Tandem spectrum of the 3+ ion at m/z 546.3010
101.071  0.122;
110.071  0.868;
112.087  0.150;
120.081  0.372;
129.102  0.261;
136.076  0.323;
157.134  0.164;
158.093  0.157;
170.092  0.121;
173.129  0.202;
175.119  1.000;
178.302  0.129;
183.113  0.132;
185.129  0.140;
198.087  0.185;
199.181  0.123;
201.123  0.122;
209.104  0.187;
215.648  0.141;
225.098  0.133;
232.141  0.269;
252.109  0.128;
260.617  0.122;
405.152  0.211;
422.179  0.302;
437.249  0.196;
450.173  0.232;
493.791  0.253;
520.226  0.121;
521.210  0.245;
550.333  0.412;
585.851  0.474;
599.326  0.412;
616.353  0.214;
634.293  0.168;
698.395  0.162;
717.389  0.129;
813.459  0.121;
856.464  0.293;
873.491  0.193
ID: QSNHALLSAVGEVRR
ID confidence: 0.99
Close rivals: none close
Chemical formula: C68H117N25O22; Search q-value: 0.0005; Taxon: Scylla paramamosain; Neutral mass: 1635.881 Da; Residues whose order the peaks leave open: Q1-H4, S8-V10, G11-E12, V13-R14
What each peak is: 175.119 = y1, 110.071 = imm H, 585.851 = y11^2, 550.333 = y10^2, 599.326 = y5-NH3, 856.464 = y8-NH3, 493.791 = y9^2, 521.210 = b5-NH3, 450.173 = b4-NH3, 616.353 = y5, 173.129 = int LS-CO, 437.249 = y8^2, 873.491 = y8, 209.104 = int HA, 198.087 = b2-H2O, 634.293 = b6-NH3, 157.134 = int AL-CO, 698.395 = y6-NH3, 158.093 = y1-NH3, 112.087 = imm R-NH3, 215.648 = y3^2, 185.129 = int AL, 225.098 = b4-H2O^2, 183.113 = int LS-H2O, 252.109 = int NH, 201.123 = int LS, 260.617 = b5-H2O^2, 101.071 = a1, 520.226 = b5-H2O

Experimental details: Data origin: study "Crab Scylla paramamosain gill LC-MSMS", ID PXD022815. The origin of the sample is Scylla paramamosain. Peptides were produced with trypsin as the protease. Peptides were fragmented with HCD and the spectra were recorded on Orbitrap Fusion Lumos.